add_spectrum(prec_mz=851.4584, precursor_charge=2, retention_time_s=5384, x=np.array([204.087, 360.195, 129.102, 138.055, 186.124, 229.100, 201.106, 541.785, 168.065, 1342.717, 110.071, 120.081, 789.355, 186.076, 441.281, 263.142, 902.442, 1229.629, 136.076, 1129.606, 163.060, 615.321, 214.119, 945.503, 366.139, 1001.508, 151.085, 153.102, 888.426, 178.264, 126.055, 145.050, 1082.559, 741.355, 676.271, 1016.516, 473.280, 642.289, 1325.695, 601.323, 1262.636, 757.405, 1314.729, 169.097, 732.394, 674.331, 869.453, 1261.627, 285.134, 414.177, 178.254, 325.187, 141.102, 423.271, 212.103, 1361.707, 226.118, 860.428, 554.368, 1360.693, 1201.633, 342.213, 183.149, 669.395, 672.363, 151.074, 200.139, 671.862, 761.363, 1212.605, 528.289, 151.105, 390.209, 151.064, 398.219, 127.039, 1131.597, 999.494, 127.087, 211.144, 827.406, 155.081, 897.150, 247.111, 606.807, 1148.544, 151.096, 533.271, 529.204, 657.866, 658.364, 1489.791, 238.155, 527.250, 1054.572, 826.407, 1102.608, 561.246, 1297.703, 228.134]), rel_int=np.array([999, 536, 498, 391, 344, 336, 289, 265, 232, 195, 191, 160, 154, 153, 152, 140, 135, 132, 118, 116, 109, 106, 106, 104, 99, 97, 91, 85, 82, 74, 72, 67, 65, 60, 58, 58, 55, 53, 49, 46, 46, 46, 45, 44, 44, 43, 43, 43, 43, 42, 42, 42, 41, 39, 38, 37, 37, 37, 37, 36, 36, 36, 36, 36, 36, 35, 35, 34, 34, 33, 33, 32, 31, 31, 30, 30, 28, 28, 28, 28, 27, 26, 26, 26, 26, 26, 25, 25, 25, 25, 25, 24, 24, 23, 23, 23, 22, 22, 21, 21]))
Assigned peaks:
- y2, 263.14
- y3, 360.20
- y4, 473.28
- y6, 757.41
- y9, 1148.54
- y10, 1261.63
- y11, 1360.69
- b2, 214.12
- b3, 342.21
- b4, 441.28
- b5, 554.37
- b6, 669.40
- b8, 945.50
- b9, 1082.56
- b9^2+, 541.79
- b10, 1229.63
- b10^2+, 615.32
- b11, 1342.72
- b11^2+, 671.86
- b3-NH3, 325.19
- b4-H2O, 423.27
- b9-NH3^2+, 533.27
- b10-NH3, 1212.61
- b10-NH3^2+, 606.81
- b11-NH3, 1325.70
- a2, 186.12
- a9, 1054.57
- a10, 1201.63
- internal HFL, 398.22
- internal FEH, 414.18
- internal DFEH, 529.20
- internal FEHF, 561.25
- H immonium, 110.07
- F immonium, 120.08
- b11^2+ isotope, 672.36
- y10 isotope, 1262.64
- y11 isotope, 1361.71
Best match: NVKVLDFEHFLPML, 0.99
PTMs: none | Mass error: +3.7 ppm | Explained intensity: 37% | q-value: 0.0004 | Precursor neutral mass: 1700.902 Da | Order not fixed by the main ion series: N1-V2, F7-E8, M13-L14

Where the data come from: The biological source of the sample is Homo sapiens. Sample conditions: material: brain tumor tissue; clinical group: medulloblastoma; extract: HLA class II immunoprecipitation (Tü39 and L243). The spectra come from peptides that were not subjected to protease digestion. Tandem mass spectra were obtained on Orbitrap Fusion Lumos by means of HCD fragmentation.